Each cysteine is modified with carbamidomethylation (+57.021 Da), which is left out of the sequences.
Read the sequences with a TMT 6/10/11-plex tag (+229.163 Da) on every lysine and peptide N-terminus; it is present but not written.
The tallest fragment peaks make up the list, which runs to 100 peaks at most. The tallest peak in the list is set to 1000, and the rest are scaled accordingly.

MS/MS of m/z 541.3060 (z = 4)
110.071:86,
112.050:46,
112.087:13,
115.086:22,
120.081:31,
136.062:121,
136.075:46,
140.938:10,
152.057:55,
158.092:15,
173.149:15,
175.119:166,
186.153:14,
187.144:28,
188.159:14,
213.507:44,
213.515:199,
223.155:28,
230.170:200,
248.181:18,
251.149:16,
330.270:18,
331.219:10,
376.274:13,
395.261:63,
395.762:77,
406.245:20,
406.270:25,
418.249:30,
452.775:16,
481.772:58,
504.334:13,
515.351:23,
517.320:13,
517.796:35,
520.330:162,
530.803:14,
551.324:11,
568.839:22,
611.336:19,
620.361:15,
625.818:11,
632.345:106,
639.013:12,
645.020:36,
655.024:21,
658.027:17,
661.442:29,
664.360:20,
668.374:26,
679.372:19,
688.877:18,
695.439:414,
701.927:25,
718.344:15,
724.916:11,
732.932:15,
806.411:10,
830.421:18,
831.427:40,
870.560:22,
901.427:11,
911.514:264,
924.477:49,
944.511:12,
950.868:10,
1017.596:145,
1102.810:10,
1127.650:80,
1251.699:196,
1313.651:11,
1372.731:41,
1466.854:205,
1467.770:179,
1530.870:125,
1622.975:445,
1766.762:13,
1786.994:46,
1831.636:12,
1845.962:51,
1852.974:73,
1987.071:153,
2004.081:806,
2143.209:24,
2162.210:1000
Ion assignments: y1 +R (175.12), y3 +YK (695.44), y5 +TD (911.51), y8 +FKD (1530.87), y11^3+ +SVD (611.34), b1 +T (331.22), b2 +S (418.25), b3 +V (517.32), b4 +D (632.35), b6^2+ +FK (568.84), b7 +D (1251.70), b9 +TD (1467.77), y1-NH3 (158.09), y2-NH3 (515.35), parent (2162.21), int(DFK) (620.36), immonium R-NH3 (112.09), immonium F (120.08), immonium Y (136.08), whole tag (230.17)
Matches:
  TSVDFKDTDYKR | near certain
Monoisotopic mass: 2161.1988 Da; Precursor error: -1.8 ppm; Matched intensity: 43%; Backbone bonds with an ion: 8 of 11; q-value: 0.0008; Source protein: Cytosolic purine 5'-nucleotidase (NT5C2, P49902); Measured neutral mass: 2161.195 Da; Residues whose order the peaks leave open: F5-K6, T8-D9, Y10-K11

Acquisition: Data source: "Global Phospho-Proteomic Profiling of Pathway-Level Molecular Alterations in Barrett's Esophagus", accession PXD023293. In terms of species, the sample is from Homo sapiens. Pilot study mapping proteome and phosphoproteome changes in Barrett's esophagus lesions versus paired adjacent normal squamous tissue and biopsies from non-Barrett's patients. Two cohorts of ten biopsies each (discovery, deeply fractionated; validation, shallow) were TMT-multiplexed, with phosphopeptide enrichment. Recorded for this sample: material: esophageal biopsy; multiplexed: Barrett's esophagus, paired adjacent normal and non-Barrett's control biopsies. The peptides come from proteins digested with trypsin. The measurements were made on Q Exactive HF-X. The software merged each recognised isotope cluster into one peak at charge 1.